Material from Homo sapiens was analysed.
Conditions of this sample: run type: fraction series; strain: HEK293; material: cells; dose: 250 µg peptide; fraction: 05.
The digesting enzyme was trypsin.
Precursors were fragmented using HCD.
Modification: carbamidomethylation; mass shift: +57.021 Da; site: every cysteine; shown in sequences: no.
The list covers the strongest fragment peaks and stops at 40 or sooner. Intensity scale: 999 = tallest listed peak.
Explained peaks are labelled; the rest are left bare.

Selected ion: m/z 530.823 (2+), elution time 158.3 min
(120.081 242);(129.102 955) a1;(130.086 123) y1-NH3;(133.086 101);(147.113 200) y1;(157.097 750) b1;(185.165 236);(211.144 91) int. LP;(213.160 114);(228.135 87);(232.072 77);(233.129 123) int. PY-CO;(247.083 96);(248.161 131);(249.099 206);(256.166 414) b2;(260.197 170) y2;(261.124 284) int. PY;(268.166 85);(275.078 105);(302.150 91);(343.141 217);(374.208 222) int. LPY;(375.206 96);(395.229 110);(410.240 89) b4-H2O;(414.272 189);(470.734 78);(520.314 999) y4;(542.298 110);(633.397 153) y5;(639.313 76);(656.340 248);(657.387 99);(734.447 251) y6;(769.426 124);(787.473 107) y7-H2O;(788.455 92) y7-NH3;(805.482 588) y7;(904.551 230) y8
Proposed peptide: (carb)-IVATLPYIK
Confidence in the match: very strong
Lower-ranked matches: none close
Elemental formula: C51H85N11O13 | Theoretical neutral mass: 1059.6328 Da | Cleavages seen: 7 of 8 | Source protein: DNA-directed RNA polymerase II subunit RPB2 (POLR2B, P30876) | Residues: 256-264 | Precursor neutral mass: 1059.631 Da | Order not fixed by the main ion series: P6-Y7